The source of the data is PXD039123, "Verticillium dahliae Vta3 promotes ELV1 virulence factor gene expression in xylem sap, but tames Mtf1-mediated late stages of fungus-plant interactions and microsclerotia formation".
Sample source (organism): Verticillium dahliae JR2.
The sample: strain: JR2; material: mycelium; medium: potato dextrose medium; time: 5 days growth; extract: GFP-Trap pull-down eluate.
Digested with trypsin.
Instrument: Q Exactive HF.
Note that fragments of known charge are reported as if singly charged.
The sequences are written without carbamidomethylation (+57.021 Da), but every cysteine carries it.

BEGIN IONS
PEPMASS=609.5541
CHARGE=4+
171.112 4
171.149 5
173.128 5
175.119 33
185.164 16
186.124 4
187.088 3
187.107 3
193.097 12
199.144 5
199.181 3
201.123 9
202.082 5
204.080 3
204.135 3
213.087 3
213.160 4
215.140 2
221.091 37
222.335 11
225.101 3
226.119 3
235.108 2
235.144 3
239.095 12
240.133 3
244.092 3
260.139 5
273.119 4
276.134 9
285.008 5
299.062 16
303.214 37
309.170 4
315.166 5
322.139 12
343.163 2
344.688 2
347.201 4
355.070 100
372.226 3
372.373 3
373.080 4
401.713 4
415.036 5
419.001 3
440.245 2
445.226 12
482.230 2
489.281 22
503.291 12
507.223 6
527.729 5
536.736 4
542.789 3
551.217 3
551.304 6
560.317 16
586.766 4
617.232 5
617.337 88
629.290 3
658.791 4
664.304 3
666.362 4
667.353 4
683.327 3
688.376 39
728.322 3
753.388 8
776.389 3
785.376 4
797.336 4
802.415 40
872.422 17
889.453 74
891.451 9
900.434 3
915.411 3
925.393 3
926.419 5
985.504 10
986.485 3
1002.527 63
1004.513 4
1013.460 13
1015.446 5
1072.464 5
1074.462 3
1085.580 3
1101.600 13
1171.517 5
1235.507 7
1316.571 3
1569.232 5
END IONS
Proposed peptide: YGTWDRPAGCAVVLSNAGAGEKR
Confidence in the match: high
Modifications: only the fixed ones
Precursor mass error: +2.5 ppm
Bonds covered: 13 of 22
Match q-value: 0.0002
Order taken from the database: Y1-G2, W4-A11, G20-E21
Annotated peaks: 171.112 AV internal, 171.149 VV-CO internal, 173.128 LS-CO internal, 175.119 y1, 185.164 VL-CO internal, 193.097 a2, 199.144 VV internal, 201.123 LS internal, 202.082 SN internal, 213.160 VL internal, 221.091 b2, 226.119 PAG internal, 273.119 SNA internal, 303.214 y2, 309.170 y6^2, 315.166 LSN internal, 322.139 b3, 344.688 y7^2, 401.713 y8^2, 445.226 y9^2, 489.281 y4, 542.789 y11-NH3^2, 551.304 y11^2, 560.317 y5, 617.337 y6, 658.791 b12-H2O^2, 688.376 y7, 785.376 y8-NH3, 802.415 y8, 872.422 y9-NH3, 889.453 y9, 985.504 y10-NH3, 1002.527 y10, 1101.600 y11, 1235.507 b11, 1316.571 b12-H2O